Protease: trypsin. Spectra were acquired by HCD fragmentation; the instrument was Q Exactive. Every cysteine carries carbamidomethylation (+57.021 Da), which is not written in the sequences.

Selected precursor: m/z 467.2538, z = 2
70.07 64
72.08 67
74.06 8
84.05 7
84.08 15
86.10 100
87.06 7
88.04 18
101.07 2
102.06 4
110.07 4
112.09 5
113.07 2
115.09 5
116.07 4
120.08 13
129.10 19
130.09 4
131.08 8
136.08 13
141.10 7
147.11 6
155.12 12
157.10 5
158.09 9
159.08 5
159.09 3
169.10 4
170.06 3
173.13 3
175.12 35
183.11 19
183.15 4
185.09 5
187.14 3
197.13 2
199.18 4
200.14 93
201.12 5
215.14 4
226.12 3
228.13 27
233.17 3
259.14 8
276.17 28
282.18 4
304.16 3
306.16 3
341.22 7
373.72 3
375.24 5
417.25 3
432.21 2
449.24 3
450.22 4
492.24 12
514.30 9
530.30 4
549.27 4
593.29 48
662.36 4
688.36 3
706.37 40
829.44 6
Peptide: NLITSETR (secure, 99%)
Modified residues: none; Precursor mass error: +0.4 ppm; Bond coverage: 5 of 7; Precursor neutral mass: 932.493 Da
Fragment assignments:
m/z 175.12: y1
m/z 276.17: y2
m/z 492.24: y4
m/z 593.29: y5
m/z 706.37: y6
m/z 228.13: b2
m/z 341.22: b3
m/z 158.09: y1-NH3
m/z 259.14: y2-NH3
m/z 688.36: y6-H2O
m/z 87.06: a1
m/z 200.14: a2
m/z 187.14: internal-IT-CO
m/z 197.13: internal-IT-H2O
m/z 215.14: internal-IT
m/z 74.06: immonium T
m/z 84.05: immonium E-H2O
m/z 86.10: immonium L/I
m/z 102.06: immonium E
m/z 112.09: immonium R-NH3